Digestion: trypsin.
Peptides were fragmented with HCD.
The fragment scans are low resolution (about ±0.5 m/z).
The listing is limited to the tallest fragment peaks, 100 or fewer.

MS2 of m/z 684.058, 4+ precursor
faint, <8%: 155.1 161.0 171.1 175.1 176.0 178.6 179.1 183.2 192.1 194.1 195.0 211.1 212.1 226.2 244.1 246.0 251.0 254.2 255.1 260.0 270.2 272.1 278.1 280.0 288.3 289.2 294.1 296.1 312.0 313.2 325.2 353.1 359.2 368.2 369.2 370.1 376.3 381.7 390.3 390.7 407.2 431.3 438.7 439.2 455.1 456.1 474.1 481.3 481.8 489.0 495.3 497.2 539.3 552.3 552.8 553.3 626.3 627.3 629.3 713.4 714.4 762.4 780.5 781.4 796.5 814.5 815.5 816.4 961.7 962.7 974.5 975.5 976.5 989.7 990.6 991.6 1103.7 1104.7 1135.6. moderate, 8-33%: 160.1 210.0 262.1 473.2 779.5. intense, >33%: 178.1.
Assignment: IRHEENPINPGVDQC(+57.02)C(+57.02)TSSYSNR (near certain, 99%)
Chemical formula: C110H173N37O41S2
Explained intensity: 19%
Bonds covered: 10 of 22
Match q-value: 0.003
Observed mass: 2732.203 Da
Interpreted peaks:
ion	m/z
y1	175.1
y3	376.3
y4	539.3
y5	626.3
y5 M+1	627.3
y6	713.4
y6 M+1	714.4
b6	779.5
b6 M+1	780.5
y7	814.5
y7 M+1	815.5
y8	974.5
y8 M+1	975.5
b8	989.7
b8 M+1	990.6
b9	1103.7
b9 M+1	1104.7